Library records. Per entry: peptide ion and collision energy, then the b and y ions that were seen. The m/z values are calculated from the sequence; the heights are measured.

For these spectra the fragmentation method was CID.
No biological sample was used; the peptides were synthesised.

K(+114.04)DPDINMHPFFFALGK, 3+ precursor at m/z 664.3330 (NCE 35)
204.134 1 y2
317.218 1 y3
358.172 20 b2
388.255 2 y4
463.760 7 y8^2
532.290 3 y9^2
533.243 12 b8^2
535.324 2 y5
570.252 7 b4
581.769 2 b9^2
597.810 3 y10^2
655.303 8 b10^2
682.392 3 y6
683.336 3 b5
711.374 21 y12^2
728.838 1 b11^2
768.887 5 y13^2
797.379 4 b6
817.413 100 y14^2
829.461 3 y7
837.890 3 b13^2
874.927 10 y15^2
894.432 5 b14^2
922.943 4 b15^2
926.513 29 y8
928.419 8 b7
1063.572 3 y9
1065.478 3 b8
1194.613 1 y10

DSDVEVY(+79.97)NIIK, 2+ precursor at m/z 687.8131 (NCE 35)
203.066 3 b2
260.197 16 y2
318.093 36 b3
373.281 11 y3
415.215 9 y6^2
417.162 47 b4
479.736 7 y7^2
487.324 26 y4
529.270 21 y8^2
546.204 62 b5
586.784 33 y9^2
630.300 61 y10^2
645.273 86 b6
730.354 75 y5
829.422 73 y6
888.302 15 b7
958.465 100 y7
1002.345 7 b8
1057.533 27 y8
1115.429 14 b9
1172.560 4 y9
1228.513 28 b10

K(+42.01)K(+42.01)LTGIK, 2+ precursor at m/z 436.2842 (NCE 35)
147.113 15 y1
209.637 2 y4^2
260.197 13 y2
266.179 3 y5^2
306.689 2 b5^2
317.218 11 y3
341.218 22 b2
351.231 23 y6^2
363.231 2 b6^2
418.266 41 y4
454.302 11 b3
531.350 52 y5
555.350 10 b4
612.372 12 b5
701.456 100 y6
725.456 28 b6

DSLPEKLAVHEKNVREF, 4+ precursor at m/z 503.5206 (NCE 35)
203.066 1 b2
447.914 1 y11^3
477.269 2 b9^2
490.612 2 y12^3
529.773 2 y8^2
565.977 100 y14^3
579.307 3 y9^2
603.672 35 y15^3
614.825 3 y10^2
615.999 1 b16^3
632.683 5 y16^3
671.367 3 y11^2
735.415 2 y12^2

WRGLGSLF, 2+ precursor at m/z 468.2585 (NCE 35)
166.086 45 y1
279.170 11 y2
343.188 7 b2
366.202 2 y3
385.719 18 b7^2
400.209 2 b3
423.224 8 y4
513.293 10 b4
570.315 6 b5
593.329 6 y6
657.347 15 b6
749.430 2 y7
770.431 100 b7

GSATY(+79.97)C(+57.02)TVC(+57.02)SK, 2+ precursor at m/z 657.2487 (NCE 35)
216.098 3 b3
234.145 9 y2
317.146 6 b4
377.665 3 y6^2
394.175 65 y3
493.244 15 y4
499.180 1 y7^2
549.703 100 y8^2
560.175 11 b5
585.222 92 y9^2
594.292 17 y5
628.738 8 y10^2
720.206 4 b6
754.322 54 y6
821.254 5 b7
920.322 20 b8
997.352 42 y7
1080.353 12 b9
1098.400 22 y8
1167.385 4 b10
1169.437 3 y9

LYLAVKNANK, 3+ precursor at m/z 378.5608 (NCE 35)
147.113 3 y1
261.156 8 y2
277.155 40 b2
287.669 18 y5^2
332.193 19 y3
337.203 19 y6^2
344.723 2 b6^2
372.722 7 y7^2
390.239 7 b3
401.745 4 b7^2
429.264 100 y8^2
437.263 1 b8^2
461.276 11 b4
494.285 2 b9^2
510.795 48 y9^2
560.344 9 b5
574.331 12 y5
673.399 6 y6
744.436 3 y7

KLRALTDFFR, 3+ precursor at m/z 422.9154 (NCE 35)
175.119 5 y1
235.166 8 b4^2
291.708 5 b5^2
292.645 3 y4^2
322.187 18 y2
342.232 8 b6^2
343.169 7 y5^2
399.745 18 b7^2
469.325 48 b4
473.279 3 b8^2
513.280 15 y8^2
546.814 3 b9^2
569.822 100 y9^2
582.409 2 b5
584.283 36 y4
685.330 15 y5

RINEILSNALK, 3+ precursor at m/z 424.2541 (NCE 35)
147.113 4 y1
257.143 4 b4^2
260.197 3 y2
266.658 3 y5^2
270.192 1 b2
313.685 65 b5^2
323.200 22 y6^2
331.234 3 y3
370.227 31 b6^2
379.742 10 y7^2
384.235 3 b3
413.743 6 b7^2
445.277 4 y4
470.764 3 b8^2
501.285 3 y9^2
506.283 9 b9^2
513.278 76 b4
532.309 50 y5
562.825 19 b10^2
626.362 32 b5
645.393 100 y6